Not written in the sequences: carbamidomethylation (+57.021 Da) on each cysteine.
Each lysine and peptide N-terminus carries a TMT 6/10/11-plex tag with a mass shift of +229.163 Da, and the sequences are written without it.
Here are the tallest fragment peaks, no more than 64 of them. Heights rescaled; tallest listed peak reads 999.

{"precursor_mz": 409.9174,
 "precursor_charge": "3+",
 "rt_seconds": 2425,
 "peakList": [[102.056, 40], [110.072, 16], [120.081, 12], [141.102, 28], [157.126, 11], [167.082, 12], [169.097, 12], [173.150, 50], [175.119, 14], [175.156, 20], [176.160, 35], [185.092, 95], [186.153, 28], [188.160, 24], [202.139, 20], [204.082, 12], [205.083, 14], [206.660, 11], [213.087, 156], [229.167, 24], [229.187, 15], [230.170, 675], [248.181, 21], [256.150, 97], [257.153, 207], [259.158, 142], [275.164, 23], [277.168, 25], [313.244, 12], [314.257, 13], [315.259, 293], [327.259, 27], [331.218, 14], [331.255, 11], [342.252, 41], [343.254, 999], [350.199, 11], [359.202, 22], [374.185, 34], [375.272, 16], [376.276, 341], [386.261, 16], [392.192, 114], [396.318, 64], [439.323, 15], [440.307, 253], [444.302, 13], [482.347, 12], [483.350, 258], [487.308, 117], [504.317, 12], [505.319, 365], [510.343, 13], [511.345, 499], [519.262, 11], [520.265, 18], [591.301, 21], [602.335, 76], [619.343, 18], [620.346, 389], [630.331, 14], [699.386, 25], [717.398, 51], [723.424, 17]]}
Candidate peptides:
* LPAPDEK (high)
Modifications: only the fixed ones
Molecular formula: C50[13C]8H96N10[15N]2O16
Error: +2.2 ppm
Matched intensity: 78%
Cleavages seen: 6 of 6
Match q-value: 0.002
Observed mass: 1226.730 Da
Order not fixed by the main ion series: none
What each peak is: 102.056 (immonium E), 141.102 (int PA-CO), 169.097 (int PA), 185.092 (int PD-CO), 213.087 (int PD), 230.170 (whole tag), 315.259 (a1), 343.254 (b1), 350.199 (y4-H2O^2+), 359.202 (y4^2+), 376.276 (y1), 440.307 (b2), 483.350 (a3), 487.308 (y2-H2O), 505.319 (y2), 511.345 (b3), 602.335 (y3-H2O), 620.346 (y3), 699.386 (y4-H2O), 717.398 (y4), 723.424 (b5)

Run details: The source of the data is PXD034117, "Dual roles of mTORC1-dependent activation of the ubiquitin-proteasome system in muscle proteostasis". Taxonomy: Mus musculus. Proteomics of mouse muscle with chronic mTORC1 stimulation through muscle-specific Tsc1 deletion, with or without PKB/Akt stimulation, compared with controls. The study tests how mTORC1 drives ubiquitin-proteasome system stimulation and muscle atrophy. Sample conditions: material: skeletal muscle. Cleaved with trypsin. Mass spectrometer used: Q Exactive HF.